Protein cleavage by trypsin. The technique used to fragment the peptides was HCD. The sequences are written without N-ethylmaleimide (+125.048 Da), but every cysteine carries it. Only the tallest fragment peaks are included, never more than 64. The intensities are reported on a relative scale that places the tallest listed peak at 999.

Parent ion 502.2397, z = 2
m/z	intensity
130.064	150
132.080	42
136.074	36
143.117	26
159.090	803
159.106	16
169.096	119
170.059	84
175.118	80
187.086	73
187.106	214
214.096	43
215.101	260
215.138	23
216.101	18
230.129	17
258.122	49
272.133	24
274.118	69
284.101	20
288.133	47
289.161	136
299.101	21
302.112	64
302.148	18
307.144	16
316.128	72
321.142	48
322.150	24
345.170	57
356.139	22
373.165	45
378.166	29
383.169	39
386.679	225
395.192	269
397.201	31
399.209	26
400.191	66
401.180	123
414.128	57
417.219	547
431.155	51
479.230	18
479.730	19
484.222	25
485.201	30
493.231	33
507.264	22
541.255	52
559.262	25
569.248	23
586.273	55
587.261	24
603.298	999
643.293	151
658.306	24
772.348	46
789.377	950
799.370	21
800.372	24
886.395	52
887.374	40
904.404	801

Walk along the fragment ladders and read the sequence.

A neutral mass of 1002.465 Da follows from the precursor at m/z 502.2397 with charge 2+.

y ions, from the C-terminus, starting at water plus a proton (19.018):
y1 175.118: +156.100 = R
y2 289.161: +114.043 = N
y3 417.219: +128.058 = Q
y4 603.298: +186.079 = W
y5 789.377: +186.079 = W
y6 904.404: +115.027 = D
The gap from the last y ion to the whole peptide (MH+) is 99.07, which corresponds to V

b ladder, starting at 1.007 for a proton, read from the N-terminus:
b2 215.101: +214.094 = a gap consistent with D + V
b3 401.180: +186.079 = W
b4 587.261: +186.081 = W
Last b -> MH+ - H2O (whole peptide): 398.20 = an open gap

Result: VDWWQNR, 1002.467 Da (calculated).

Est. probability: 0.99
Explained peaks: [(175.118, "y1"), (289.161, "y2"), (417.219, "y3"), (603.298, "y4"), (302.148, "y4++"), (789.377, "y5"), (395.192, "y5++"), (904.404, "y6"), (215.101, "b2"), (401.180, "b3"), (587.261, "b4"), (272.133, "y2-NH3"), (399.209, "y3-H2O"), (400.191, "y3-NH3"), (586.273, "y4-NH3"), (772.348, "y5-NH3"), (386.679, "y5-NH3++"), (886.395, "y6-H2O"), (887.374, "y6-NH3"), (383.169, "b3-H2O"), (569.248, "b4-H2O"), (187.106, "a2"), (559.262, "a4"), (493.231, "precursor-H2O++"), (274.118, "DW-CO internal"), (302.112, "DW internal"), (345.170, "WW-CO internal"), (373.165, "WW internal"), (159.090, "immonium W")]